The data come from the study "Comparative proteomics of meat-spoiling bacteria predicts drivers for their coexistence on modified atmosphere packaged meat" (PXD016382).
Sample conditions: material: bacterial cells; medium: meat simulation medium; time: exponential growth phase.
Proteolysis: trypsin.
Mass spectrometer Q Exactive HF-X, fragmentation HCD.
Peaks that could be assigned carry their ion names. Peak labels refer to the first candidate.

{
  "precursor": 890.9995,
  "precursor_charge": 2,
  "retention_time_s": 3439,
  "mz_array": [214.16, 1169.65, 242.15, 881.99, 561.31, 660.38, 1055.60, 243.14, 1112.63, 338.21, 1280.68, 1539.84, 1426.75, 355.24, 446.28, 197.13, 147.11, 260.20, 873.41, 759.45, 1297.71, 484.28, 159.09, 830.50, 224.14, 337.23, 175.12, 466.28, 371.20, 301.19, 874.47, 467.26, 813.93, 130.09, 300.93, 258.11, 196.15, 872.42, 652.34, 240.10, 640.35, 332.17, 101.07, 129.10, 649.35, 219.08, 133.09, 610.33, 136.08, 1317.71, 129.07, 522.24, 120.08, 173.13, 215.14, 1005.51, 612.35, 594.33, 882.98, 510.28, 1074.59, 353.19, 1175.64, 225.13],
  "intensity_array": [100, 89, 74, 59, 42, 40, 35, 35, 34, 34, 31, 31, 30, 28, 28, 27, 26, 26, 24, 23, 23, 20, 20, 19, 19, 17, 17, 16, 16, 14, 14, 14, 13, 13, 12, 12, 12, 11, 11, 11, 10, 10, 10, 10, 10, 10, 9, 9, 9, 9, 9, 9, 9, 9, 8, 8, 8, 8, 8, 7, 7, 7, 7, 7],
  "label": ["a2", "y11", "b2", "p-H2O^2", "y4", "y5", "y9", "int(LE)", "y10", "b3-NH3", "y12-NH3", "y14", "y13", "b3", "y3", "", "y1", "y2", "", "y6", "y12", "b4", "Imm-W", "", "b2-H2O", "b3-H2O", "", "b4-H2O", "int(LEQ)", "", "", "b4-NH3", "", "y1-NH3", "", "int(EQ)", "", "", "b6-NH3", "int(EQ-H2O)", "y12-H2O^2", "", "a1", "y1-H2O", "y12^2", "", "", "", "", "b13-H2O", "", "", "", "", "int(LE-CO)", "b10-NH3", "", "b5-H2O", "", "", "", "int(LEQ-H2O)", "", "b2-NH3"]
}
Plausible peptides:
1. QILEQGGPQAVVDWIK, secure, 99%
Molecular formula: C81H129N21O24
Precursor mass error: +18.2 ppm
Cleavages seen: 12 of 15
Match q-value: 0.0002
Precursor neutral mass: 1779.984 Da
Order not fixed by the main ion series: Q1-I2, P8-A10